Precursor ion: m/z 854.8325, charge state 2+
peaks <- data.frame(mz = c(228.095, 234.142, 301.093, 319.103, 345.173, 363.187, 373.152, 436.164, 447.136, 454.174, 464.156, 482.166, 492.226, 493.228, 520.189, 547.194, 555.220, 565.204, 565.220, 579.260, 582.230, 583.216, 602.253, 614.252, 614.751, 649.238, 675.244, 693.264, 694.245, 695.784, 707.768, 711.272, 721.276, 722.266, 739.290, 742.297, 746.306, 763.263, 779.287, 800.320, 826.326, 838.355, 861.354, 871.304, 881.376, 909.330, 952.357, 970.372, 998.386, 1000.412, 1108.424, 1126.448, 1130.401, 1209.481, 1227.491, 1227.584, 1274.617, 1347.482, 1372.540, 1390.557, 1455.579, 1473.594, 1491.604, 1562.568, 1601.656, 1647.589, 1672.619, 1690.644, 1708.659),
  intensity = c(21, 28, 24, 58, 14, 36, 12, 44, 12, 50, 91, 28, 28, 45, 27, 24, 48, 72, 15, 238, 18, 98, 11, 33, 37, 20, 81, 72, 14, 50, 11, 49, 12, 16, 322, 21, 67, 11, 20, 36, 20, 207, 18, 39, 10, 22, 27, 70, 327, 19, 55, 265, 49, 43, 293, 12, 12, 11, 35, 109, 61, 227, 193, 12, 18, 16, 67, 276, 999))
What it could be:
#1 GC[Carbamidomethyl]TYTQC[Carbamidomethyl]VC[Carbamidomethyl]SEESK (0.99)
Modified residues: carbamidomethylation on C2, carbamidomethylation on C7 and carbamidomethylation on C9 | Molecular formula: C66H105N19O28S3 | Precursor error: -2.0 ppm | Share of listed intensity explained: 82% | Backbone bonds with an ion: 13 of 13 | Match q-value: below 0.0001
Peak annotations:
- 1708.66: precursor
- 998.39: y8
- 739.29: y6
- 1227.49: y10
- 1126.45: y9
- 579.26: y5
- 1473.59: y12-H2O
- 838.36: y7
- 1491.60: y12
- 1390.56: y11
- 583.22: b5
- 464.16: b4-H2O
- 693.26: b6-H2O
- 565.20: b5-H2O
- 970.37: b8
- 746.31: y12^2
- 319.10: b3
- 1108.42: y9-H2O
- 454.17: a4
- 695.78: y11^2
- 711.27: b6
- 1130.40: b9
- 555.22: y9-NH3^2
- 1209.48: y10-H2O
- 871.30: b7
- 614.75: y10^2 iso1
- 363.19: y3
- 1372.54: y11-H2O
- 614.25: y10^2
- 482.17: b4
- 492.23: y4
- 234.14: y2
- 952.36: b8-H2O
- 301.09: b3-H2O
- 826.33: y13^2
- 722.27: y6-NH3
- 694.25: b6-NH3
- 345.17: y3-H2O
- 1562.57: b13
- 721.28: y6-H2O

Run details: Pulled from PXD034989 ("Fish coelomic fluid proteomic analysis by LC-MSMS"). The protein sample was treated with trypsin for digestion. Measured on timsTOF Pro.